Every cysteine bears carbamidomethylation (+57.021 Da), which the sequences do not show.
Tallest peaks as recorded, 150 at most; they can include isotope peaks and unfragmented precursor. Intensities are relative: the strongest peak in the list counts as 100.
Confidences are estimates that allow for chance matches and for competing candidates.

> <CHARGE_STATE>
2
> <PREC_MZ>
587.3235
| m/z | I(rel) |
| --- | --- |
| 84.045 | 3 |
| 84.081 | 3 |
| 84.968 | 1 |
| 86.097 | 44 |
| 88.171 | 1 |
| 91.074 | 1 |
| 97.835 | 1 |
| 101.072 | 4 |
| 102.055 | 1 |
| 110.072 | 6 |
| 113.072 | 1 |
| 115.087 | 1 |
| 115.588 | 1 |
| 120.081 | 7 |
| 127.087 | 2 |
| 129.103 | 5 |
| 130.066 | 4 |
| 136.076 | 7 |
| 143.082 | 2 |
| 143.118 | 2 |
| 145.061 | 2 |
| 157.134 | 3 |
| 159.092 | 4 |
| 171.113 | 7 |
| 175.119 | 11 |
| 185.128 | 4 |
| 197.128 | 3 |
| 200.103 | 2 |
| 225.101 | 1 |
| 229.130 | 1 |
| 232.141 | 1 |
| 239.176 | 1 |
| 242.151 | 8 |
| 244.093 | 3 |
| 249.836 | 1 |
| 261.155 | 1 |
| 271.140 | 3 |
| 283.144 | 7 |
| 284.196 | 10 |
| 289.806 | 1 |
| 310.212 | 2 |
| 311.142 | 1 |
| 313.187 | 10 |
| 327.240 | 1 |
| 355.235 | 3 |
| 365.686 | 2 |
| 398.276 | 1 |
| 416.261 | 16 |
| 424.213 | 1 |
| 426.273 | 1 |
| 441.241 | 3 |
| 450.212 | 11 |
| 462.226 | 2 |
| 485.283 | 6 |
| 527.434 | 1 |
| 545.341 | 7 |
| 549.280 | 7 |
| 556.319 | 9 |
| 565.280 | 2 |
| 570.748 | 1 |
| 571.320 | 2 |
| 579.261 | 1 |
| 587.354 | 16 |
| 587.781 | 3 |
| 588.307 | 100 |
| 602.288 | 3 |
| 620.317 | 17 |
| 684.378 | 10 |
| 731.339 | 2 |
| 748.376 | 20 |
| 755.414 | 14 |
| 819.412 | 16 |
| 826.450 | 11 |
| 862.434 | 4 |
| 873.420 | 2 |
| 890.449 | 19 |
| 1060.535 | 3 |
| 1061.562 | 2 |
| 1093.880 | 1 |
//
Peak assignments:
imm Q-NH3 84.045
imm L/I 86.097
imm Q 101.072
int AA-CO 115.087
int AA 143.082
a2 143.118
int IA-CO 157.134
b2 171.113
y1 175.119
int IA 185.128
int AQ 200.103
y2-NH3 229.130
int GIA 242.151
int AAQ 271.140
b3 284.196
int GIAA 313.187
a4 327.240
b4 355.235
a5 398.276
b5 426.273
y4 450.212
y5-CH4SO 485.283
y5 549.280
y6-CH4SO 556.319
y6 620.317
y7-CH4SO 684.378
y7 748.376
y8-CH4SO 755.414
y8 819.412
y9-CH4SO 826.450
y9-NH3 873.420
y9 890.449
Proposed sequence: IGIAAQAVGM[+15.9949]AR
Assignment confidence: 99%
Modifications: oxidation on M10
Theoretical neutral mass: 1172.6336 Da
Precursor mass error: -1.0 ppm
Cleavages seen: 8 of 11
Measured neutral mass: 1172.632 Da
Order taken from the database: I1-G2, G9-A11

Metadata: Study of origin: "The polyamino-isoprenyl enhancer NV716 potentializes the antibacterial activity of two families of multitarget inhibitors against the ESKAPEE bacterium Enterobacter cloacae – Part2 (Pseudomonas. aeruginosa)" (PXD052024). The sample was taken from Pseudomonas aeruginosa BWHPSA046. The proteins had been digested by trypsin. What were the spectra measured on? Q Exactive Plus. The software merged each recognised isotope cluster into one peak at charge 1.